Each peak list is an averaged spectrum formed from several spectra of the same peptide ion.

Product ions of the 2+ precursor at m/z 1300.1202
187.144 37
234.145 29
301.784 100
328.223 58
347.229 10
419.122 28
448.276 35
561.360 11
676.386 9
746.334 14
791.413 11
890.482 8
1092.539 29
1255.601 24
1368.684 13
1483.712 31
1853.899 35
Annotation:
234.145,y2
347.229,y3
448.276,y4
561.360,y5
676.386,y6
791.413,y7
890.482,y8
1092.539,y10
1255.601,y11
1368.684,y12
1483.712,y13
1853.899,y17
328.223,b3
746.334,b7
187.144,a2
419.122,MGDD internal
Suggested sequence: TLLMGDDPSSVDLYSDVDDITISK
Est. probability: 0.99
Organism: Escherichia coli; Residues the ladder does not order: T1-L3, M4-D7, P8-V11, S15-D16, S23-K24

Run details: The sample analysed here came from Escherichia coli. Ions fragmented via HCD.